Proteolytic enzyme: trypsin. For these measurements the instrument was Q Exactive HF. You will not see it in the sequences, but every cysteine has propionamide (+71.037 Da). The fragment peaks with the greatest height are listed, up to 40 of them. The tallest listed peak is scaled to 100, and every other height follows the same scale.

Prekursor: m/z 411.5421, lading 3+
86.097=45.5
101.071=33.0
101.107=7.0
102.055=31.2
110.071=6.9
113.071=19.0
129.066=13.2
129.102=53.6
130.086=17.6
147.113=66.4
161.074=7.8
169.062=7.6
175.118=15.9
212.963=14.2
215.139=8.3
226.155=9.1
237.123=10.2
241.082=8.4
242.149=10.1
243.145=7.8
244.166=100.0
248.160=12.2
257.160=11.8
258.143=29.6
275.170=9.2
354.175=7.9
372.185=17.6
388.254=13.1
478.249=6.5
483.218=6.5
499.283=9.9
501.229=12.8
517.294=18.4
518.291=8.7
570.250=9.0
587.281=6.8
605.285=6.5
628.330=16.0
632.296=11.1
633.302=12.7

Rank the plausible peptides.
KNEESQEIQK - 0.99

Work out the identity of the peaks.
86.10	L/I immonium
101.07	Q immonium
101.11	a1
102.06	E immonium
113.07	b2-H2O^2
129.10	y1-H2O
130.09	y1-NH3
147.11	y1
242.15	internal IQ
243.15	b2
257.16	y2-H2O
258.14	y2-NH3
275.17	y2
354.18	b3-H2O
372.19	b3
388.25	y3
483.22	b4-H2O
499.28	y4-H2O
501.23	b4
517.29	y4
570.25	b5-H2O
628.33	y5-NH3

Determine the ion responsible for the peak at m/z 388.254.
mz=388.254; ion=y3; description=the last 3 residues (IQK), charge 1+